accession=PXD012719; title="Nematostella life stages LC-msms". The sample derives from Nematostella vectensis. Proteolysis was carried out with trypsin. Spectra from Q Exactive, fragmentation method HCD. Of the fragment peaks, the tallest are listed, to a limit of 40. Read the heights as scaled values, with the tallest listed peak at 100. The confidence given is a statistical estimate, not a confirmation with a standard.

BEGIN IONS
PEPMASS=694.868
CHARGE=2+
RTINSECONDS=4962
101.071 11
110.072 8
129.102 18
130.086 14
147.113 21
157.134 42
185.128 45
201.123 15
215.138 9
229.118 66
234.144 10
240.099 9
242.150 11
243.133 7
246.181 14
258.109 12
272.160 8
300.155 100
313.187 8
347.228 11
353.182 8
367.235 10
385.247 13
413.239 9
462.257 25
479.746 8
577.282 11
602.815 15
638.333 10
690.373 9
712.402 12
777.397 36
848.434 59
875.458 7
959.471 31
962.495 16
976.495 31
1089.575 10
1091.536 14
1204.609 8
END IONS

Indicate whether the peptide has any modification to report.
No.

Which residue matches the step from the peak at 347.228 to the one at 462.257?
The gap amounts to 115.029; the matching residue is aspartate (D) at residue mass 115.027.

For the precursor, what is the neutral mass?
From (m/z − 1.00728) × 2 we get 1387.721 Da.

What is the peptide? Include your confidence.
LALESYHIDLSK
Match probability: 90%

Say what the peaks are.
110.072 = imm. H | 129.102 = y1-H2O | 130.086 = y1-NH3 | 147.113 = y1 | 157.134 = a2 | 185.128 = b2 | 234.144 = y2 | 347.228 = y3 | 462.257 = y4 | 602.815 = y10++ | 638.333 = y11++ | 712.402 = y6 | 875.458 = y7 | 962.495 = y8 | 1091.536 = y9 | 1204.609 = y10

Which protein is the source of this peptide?
Uncharacterized protein (NEMVEDRAFT_v1g247411, A7SU27), residues 71 to 82.